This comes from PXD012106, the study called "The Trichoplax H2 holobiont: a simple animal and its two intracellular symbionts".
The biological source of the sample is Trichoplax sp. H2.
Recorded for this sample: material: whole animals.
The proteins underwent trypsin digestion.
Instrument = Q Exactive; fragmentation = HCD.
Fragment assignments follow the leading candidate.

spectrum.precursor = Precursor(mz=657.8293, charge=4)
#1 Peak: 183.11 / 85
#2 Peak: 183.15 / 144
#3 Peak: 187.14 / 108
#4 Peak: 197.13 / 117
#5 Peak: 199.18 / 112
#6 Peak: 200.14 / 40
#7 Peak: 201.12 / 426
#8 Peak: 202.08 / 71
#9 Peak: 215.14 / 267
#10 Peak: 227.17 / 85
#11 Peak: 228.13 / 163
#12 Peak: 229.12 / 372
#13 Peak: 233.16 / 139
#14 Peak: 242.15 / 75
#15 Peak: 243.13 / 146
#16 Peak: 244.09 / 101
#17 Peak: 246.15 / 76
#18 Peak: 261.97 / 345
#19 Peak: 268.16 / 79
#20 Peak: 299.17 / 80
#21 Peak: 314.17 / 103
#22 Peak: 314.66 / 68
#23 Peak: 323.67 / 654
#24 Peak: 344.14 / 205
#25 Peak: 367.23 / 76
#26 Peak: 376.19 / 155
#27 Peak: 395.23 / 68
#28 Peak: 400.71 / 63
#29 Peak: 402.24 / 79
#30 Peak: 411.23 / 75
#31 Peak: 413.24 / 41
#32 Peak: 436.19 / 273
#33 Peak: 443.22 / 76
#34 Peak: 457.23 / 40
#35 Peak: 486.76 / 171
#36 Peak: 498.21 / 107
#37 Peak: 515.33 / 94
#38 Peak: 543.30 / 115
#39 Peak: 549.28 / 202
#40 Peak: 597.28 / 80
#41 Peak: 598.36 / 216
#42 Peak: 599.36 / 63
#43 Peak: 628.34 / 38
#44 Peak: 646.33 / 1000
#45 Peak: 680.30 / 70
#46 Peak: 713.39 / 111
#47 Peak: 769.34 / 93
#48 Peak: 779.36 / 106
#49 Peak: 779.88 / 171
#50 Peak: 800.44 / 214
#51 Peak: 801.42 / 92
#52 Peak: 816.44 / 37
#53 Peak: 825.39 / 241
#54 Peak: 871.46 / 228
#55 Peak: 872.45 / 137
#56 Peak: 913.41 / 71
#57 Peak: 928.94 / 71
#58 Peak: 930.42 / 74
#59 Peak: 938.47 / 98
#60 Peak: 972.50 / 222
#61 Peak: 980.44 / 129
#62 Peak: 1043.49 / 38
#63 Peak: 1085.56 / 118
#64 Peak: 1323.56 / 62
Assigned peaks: 436.19 [y3 +TC[Carbamidomethyl]R], 549.28 [y4 +L], 646.33 [y5 +P], 323.67 [y5++], 816.44 [y7 +GL], 779.88 [y14++], 243.13 [b2 +EL], 314.17 [b3 +A], 413.24 [b4 +V], 314.66 [y5-H2O++], 395.23 [b4-H2O], 215.14 [a2], 242.15 [int AGL], 268.16 [int GLP], 299.17 [int AVQ]
Best candidate: ELAVQLGMLDPDEKDSAGLPLTC[Carbamidomethyl]R
Certainty: 0.90
Runners-up: -
PTMs: carbamidomethylation on C23; Formula: C111H186N30O39S2; Error: -2.1 ppm; Backbone bonds with an ion: 8 of 23; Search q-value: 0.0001; Protein match: Thioredoxin domain-containing protein (TRIADDRAFT_49888, B3RP43); Location: 104-127; Precursor neutral mass: 2627.288 Da; Residues the ladder does not order: E1-L2, Q5-D10, P11-A17, G18-L19, T22-R24